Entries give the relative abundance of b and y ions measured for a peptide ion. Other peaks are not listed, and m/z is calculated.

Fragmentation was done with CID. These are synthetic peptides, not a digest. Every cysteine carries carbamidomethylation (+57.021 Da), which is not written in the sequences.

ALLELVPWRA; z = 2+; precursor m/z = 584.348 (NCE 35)
m/z:185.128; int:2; label:b(2)+
m/z:246.156; int:1; label:y(2)+
m/z:298.213; int:3; label:b(3)+
m/z:371.224; int:1; label:y(6)++
m/z:427.255; int:9; label:b(4)+
m/z:432.235; int:2; label:y(3)+
m/z:435.745; int:1; label:y(7)++
m/z:492.287; int:10; label:y(8)++
m/z:529.288; int:100; label:y(4)+
m/z:539.824; int:15; label:b(9)++
m/z:540.339; int:31; label:b(5)+
m/z:548.829; int:1; label:y(9)++
m/z:628.357; int:29; label:y(5)+
m/z:639.408; int:68; label:b(6)+
m/z:736.460; int:1; label:b(7)+
m/z:741.441; int:13; label:y(6)+
m/z:870.483; int:8; label:y(7)+
m/z:922.540; int:1; label:b(8)+
m/z:983.567; int:3; label:y(8)+
m/z:1078.641; int:1; label:b(9)+

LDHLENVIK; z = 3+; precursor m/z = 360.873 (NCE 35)
m/z:130.602; int:27; label:y(2)++
m/z:147.113; int:43; label:y(1)+
m/z:183.592; int:6; label:b(3)++
m/z:229.118; int:5; label:b(2)+
m/z:237.158; int:8; label:y(4)++
m/z:240.134; int:5; label:b(4)++
m/z:260.197; int:100; label:y(2)+
m/z:358.221; int:1; label:y(6)++
m/z:361.677; int:1; label:b(6)++
m/z:366.177; int:33; label:b(3)+
m/z:411.211; int:1; label:b(7)++
m/z:467.753; int:27; label:b(8)++
m/z:473.308; int:84; label:y(4)+
m/z:479.261; int:10; label:b(4)+
m/z:484.264; int:9; label:y(8)++
m/z:602.351; int:16; label:y(5)+
m/z:608.304; int:28; label:b(5)+
m/z:715.435; int:12; label:y(6)+
m/z:722.347; int:32; label:b(6)+
m/z:821.415; int:28; label:b(7)+
m/z:852.494; int:1; label:y(7)+
m/z:934.499; int:1; label:b(8)+

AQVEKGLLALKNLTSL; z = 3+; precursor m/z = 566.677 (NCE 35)
m/z:200.103; int:2; label:b(2)+
m/z:219.134; int:13; label:y(2)+
m/z:299.171; int:2; label:b(3)+
m/z:307.169; int:1; label:b(6)++
m/z:320.182; int:10; label:y(3)+
m/z:338.205; int:1; label:y(6)++
m/z:363.711; int:1; label:b(7)++
m/z:394.747; int:3; label:y(7)++
m/z:420.253; int:8; label:b(8)++
m/z:428.214; int:3; label:b(4)+
m/z:430.266; int:5; label:y(8)++
m/z:433.266; int:1; label:y(4)+
m/z:455.771; int:10; label:b(9)++
m/z:486.808; int:6; label:y(9)++
m/z:512.313; int:16; label:b(10)++
m/z:543.350; int:3; label:y(10)++
m/z:547.309; int:15; label:y(5)+
m/z:556.309; int:4; label:b(5)+
m/z:571.861; int:1; label:y(11)++
m/z:576.361; int:2; label:b(11)++
m/z:613.330; int:1; label:b(6)+
m/z:633.382; int:3; label:b(12)++
m/z:635.908; int:1; label:y(12)++
m/z:675.404; int:16; label:y(6)+
m/z:689.924; int:66; label:b(13)++
m/z:700.430; int:5; label:y(13)++
m/z:726.414; int:6; label:b(7)+
m/z:740.448; int:100; label:b(14)++
m/z:749.964; int:23; label:y(14)++
m/z:783.964; int:83; label:b(15)++
m/z:788.488; int:11; label:y(7)+
m/z:839.499; int:5; label:b(8)+
m/z:859.525; int:7; label:y(8)+
m/z:910.536; int:5; label:b(9)+
m/z:972.609; int:1; label:y(9)+
m/z:1023.620; int:8; label:b(10)+
m/z:1142.714; int:1; label:y(11)+

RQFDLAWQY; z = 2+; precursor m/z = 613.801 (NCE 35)
m/z:182.081; int:3; label:y(1)+
m/z:274.135; int:1; label:b(4)++
m/z:285.167; int:2; label:b(2)+
m/z:310.140; int:25; label:y(2)+
m/z:330.677; int:1; label:b(5)++
m/z:366.195; int:2; label:b(6)++
m/z:432.235; int:4; label:b(3)+
m/z:459.235; int:88; label:b(7)++
m/z:496.219; int:29; label:y(3)+
m/z:523.264; int:100; label:b(8)++
m/z:547.262; int:6; label:b(4)+
m/z:567.256; int:11; label:y(4)+
m/z:660.346; int:27; label:b(5)+
m/z:680.340; int:3; label:y(5)+
m/z:731.383; int:100; label:b(6)+
m/z:795.367; int:1; label:y(6)+
m/z:917.463; int:71; label:b(7)+
m/z:942.436; int:1; label:y(7)+
m/z:1045.521; int:19; label:b(8)+
m/z:1070.494; int:1; label:y(8)+

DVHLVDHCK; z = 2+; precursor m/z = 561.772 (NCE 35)
m/z:215.103; int:1; label:b(2)+
m/z:233.126; int:1; label:b(4)++
m/z:280.118; int:1; label:y(4)++
m/z:307.143; int:15; label:y(2)+
m/z:352.162; int:37; label:b(3)+
m/z:386.195; int:1; label:y(6)++
m/z:444.202; int:39; label:y(3)+
m/z:454.724; int:100; label:y(7)++
m/z:465.246; int:34; label:b(4)+
m/z:488.719; int:9; label:b(8)++
m/z:504.258; int:45; label:y(8)++
m/z:559.229; int:1; label:y(4)+
m/z:564.314; int:2; label:b(5)+
m/z:658.298; int:44; label:y(5)+
m/z:679.341; int:30; label:b(6)+
m/z:771.382; int:49; label:y(6)+
m/z:816.400; int:11; label:b(7)+
m/z:908.441; int:7; label:y(7)+
m/z:976.431; int:5; label:b(8)+
m/z:1007.509; int:1; label:y(8)+

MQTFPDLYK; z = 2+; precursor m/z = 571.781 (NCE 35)
m/z:260.106; int:28; label:b(2)+
m/z:310.176; int:3; label:y(2)+
m/z:318.174; int:1; label:y(5)++
m/z:361.154; int:9; label:b(3)+
m/z:423.260; int:5; label:y(3)+
m/z:442.232; int:2; label:y(7)++
m/z:506.261; int:9; label:y(8)++
m/z:508.222; int:5; label:b(4)+
m/z:538.287; int:3; label:y(4)+
m/z:605.275; int:1; label:b(5)+
m/z:635.340; int:22; label:y(5)+
m/z:720.302; int:3; label:b(6)+
m/z:782.408; int:25; label:y(6)+
m/z:833.386; int:1; label:b(7)+
m/z:883.456; int:100; label:y(7)+
m/z:996.450; int:3; label:b(8)+
m/z:1011.515; int:5; label:y(8)+

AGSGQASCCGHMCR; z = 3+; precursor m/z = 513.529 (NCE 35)
m/z:168.078; int:1; label:y(2)++
m/z:175.119; int:1; label:y(1)+
m/z:216.098; int:3; label:b(3)+
m/z:273.119; int:4; label:b(4)+
m/z:302.128; int:1; label:y(4)++
m/z:330.639; int:2; label:y(5)++
m/z:335.150; int:1; label:y(2)+
m/z:401.178; int:6; label:b(5)+
m/z:410.654; int:3; label:y(6)++
m/z:466.190; int:3; label:y(3)+
m/z:472.215; int:6; label:b(6)+
m/z:490.670; int:17; label:y(7)++
m/z:534.186; int:33; label:y(8)++
m/z:537.198; int:1; label:b(11)++
m/z:559.247; int:1; label:b(7)+
m/z:569.704; int:100; label:y(9)++
m/z:602.718; int:1; label:b(12)++
m/z:603.249; int:1; label:y(4)+
m/z:633.733; int:25; label:y(10)++
m/z:660.270; int:1; label:y(5)+
m/z:662.244; int:44; label:y(11)++
m/z:682.734; int:1; label:b(13)++
m/z:705.760; int:34; label:y(12)++
m/z:719.278; int:1; label:b(8)+
m/z:734.271; int:12; label:y(13)++
m/z:820.301; int:1; label:y(6)+
m/z:879.308; int:1; label:b(9)+
m/z:936.330; int:1; label:b(10)+
m/z:980.332; int:1; label:y(7)+
m/z:1067.364; int:1; label:y(8)+
m/z:1138.401; int:1; label:y(9)+
m/z:1266.459; int:1; label:y(10)+

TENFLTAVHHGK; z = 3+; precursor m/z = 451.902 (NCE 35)
m/z:147.113; int:1; label:y(1)+
m/z:171.100; int:1; label:y(3)++
m/z:204.134; int:2; label:y(2)+
m/z:231.098; int:13; label:b(2)+
m/z:239.630; int:1; label:y(4)++
m/z:289.164; int:1; label:y(5)++
m/z:324.682; int:2; label:y(6)++
m/z:341.193; int:2; label:y(3)+
m/z:345.140; int:2; label:b(3)+
m/z:375.206; int:5; label:y(7)++
m/z:431.748; int:9; label:y(8)++
m/z:478.252; int:3; label:y(4)+
m/z:492.209; int:1; label:b(4)+
m/z:505.283; int:7; label:y(9)++
m/z:507.256; int:1; label:b(9)++
m/z:562.304; int:100; label:y(10)++
m/z:577.320; int:2; label:y(5)+
m/z:604.296; int:1; label:b(11)++
m/z:605.293; int:25; label:b(5)+
m/z:626.825; int:11; label:y(11)++
m/z:648.358; int:2; label:y(6)+
m/z:706.341; int:1; label:b(6)+
m/z:749.405; int:3; label:y(7)+
m/z:777.378; int:1; label:b(7)+
m/z:862.489; int:1; label:y(8)+
m/z:876.446; int:1; label:b(8)+
m/z:1009.558; int:1; label:y(9)+
m/z:1013.505; int:1; label:b(9)+

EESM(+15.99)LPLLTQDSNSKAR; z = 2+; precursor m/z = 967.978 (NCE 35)
m/z:346.124; int:2; label:b(3)+
m/z:374.251; int:1; label:y(3)+
m/z:453.225; int:2; label:y(8)++
m/z:461.283; int:2; label:y(4)+
m/z:493.160; int:1; label:b(4)+
m/z:503.749; int:1; label:y(9)++
m/z:560.291; int:3; label:y(10)++
m/z:575.326; int:3; label:y(5)+
m/z:606.244; int:5; label:b(5)+
m/z:662.358; int:24; label:y(6)+
m/z:665.360; int:17; label:y(12)++
m/z:703.297; int:2; label:b(6)+
m/z:721.902; int:8; label:y(13)++
m/z:777.385; int:10; label:y(7)+
m/z:795.419; int:4; label:y(14)++
m/z:816.381; int:5; label:b(7)+
m/z:838.935; int:33; label:y(15)++
m/z:845.404; int:2; label:b(15)++
m/z:903.457; int:28; label:y(16)++
m/z:905.444; int:29; label:y(8)+
m/z:929.465; int:11; label:b(8)+
m/z:1006.491; int:44; label:y(9)+
m/z:1030.513; int:2; label:b(9)+
m/z:1119.575; int:20; label:y(10)+
m/z:1158.571; int:3; label:b(10)+
m/z:1232.659; int:3; label:y(11)+
m/z:1273.598; int:5; label:b(11)+
m/z:1329.712; int:100; label:y(12)+
m/z:1360.630; int:2; label:b(12)+
m/z:1442.796; int:7; label:y(13)+
m/z:1474.673; int:1; label:b(13)+
m/z:1589.832; int:1; label:y(14)+
m/z:1676.864; int:1; label:y(15)+
m/z:1689.800; int:1; label:b(15)+
m/z:1760.837; int:4; label:b(16)+

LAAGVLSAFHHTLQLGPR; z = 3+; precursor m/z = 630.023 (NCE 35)
m/z:185.128; int:3; label:b(2)+
m/z:256.166; int:2; label:b(3)+
m/z:272.172; int:1; label:y(2)+
m/z:313.187; int:3; label:b(4)+
m/z:329.193; int:1; label:y(3)+
m/z:342.214; int:1; label:y(6)++
m/z:412.255; int:7; label:b(5)+
m/z:442.277; int:2; label:y(4)+
m/z:461.267; int:3; label:y(8)++
m/z:484.272; int:1; label:b(10)++
m/z:525.340; int:5; label:b(6)+
m/z:529.796; int:5; label:y(9)++
m/z:570.336; int:3; label:y(5)+
m/z:603.325; int:7; label:b(12)++
m/z:603.331; int:7; label:y(10)++
m/z:612.372; int:12; label:b(7)+
m/z:638.849; int:5; label:y(11)++
m/z:659.867; int:2; label:b(13)++
m/z:682.365; int:35; label:y(12)++
m/z:683.409; int:11; label:b(8)+
m/z:683.420; int:11; label:y(6)+
m/z:723.896; int:2; label:b(14)++
m/z:738.907; int:84; label:y(13)++
m/z:780.438; int:2; label:b(15)++
m/z:784.468; int:3; label:y(7)+
m/z:788.441; int:14; label:y(14)++
m/z:808.949; int:3; label:b(16)++
m/z:816.952; int:40; label:y(15)++
m/z:830.477; int:1; label:b(9)+
m/z:852.471; int:100; label:y(16)++
m/z:857.475; int:1; label:b(17)++
m/z:887.989; int:16; label:y(17)++
m/z:921.526; int:3; label:y(8)+
m/z:967.536; int:1; label:b(10)+
m/z:1058.585; int:1; label:y(9)+
m/z:1104.595; int:1; label:b(11)+
m/z:1205.643; int:1; label:b(12)+
m/z:1205.654; int:1; label:y(10)+
m/z:1276.691; int:1; label:y(11)+
m/z:1363.723; int:1; label:y(12)+